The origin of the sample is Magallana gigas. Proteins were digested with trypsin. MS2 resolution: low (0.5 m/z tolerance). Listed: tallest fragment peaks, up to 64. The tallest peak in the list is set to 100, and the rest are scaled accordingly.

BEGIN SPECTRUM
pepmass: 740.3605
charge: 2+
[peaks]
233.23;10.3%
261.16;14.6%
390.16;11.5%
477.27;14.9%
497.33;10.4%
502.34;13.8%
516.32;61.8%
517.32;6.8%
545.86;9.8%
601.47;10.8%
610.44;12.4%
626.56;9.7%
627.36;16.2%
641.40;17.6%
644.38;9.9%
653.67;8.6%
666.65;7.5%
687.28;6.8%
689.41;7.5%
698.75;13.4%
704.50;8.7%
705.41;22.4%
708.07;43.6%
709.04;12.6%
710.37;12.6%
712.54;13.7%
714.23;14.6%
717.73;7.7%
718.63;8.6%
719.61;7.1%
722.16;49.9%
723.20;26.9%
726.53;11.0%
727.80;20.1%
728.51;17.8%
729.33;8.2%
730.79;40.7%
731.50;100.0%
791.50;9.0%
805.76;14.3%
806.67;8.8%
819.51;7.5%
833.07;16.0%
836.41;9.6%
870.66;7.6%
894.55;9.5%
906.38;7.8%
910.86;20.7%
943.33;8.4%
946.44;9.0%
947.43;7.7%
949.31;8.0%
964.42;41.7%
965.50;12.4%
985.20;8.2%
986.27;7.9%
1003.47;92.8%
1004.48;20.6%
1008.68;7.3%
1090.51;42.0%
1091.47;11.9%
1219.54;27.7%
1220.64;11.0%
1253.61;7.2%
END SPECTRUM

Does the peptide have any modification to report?
None.

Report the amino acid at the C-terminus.
K (lysine).

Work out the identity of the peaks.
516.32 [y5], 644.38 [y6], 791.50 [y7], 906.38 [y8], 1003.47 [y9], 502.34 [y9 2+], 1090.51 [y10], 545.86 [y10 2+], 1219.54 [y11], 610.44 [y11 2+], 261.16 [b2], 390.16 [b3], 477.27 [b4], 689.41 [b6], 836.41 [b7], 964.42 [b8], 946.44 [b8-H2O], 233.23 [a2], 731.50 [precursor-H2O 2+], 517.32 [y5 M+1], 965.50 [b8 M+1], 1004.48 [y9 M+1], 1091.47 [y10 M+1], 1220.64 [y11 M+1]

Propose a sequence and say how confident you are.
1. FLESPDFQPNTGK 0.99

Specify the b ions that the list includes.
b2, b3, b4, b6, b7 and b8.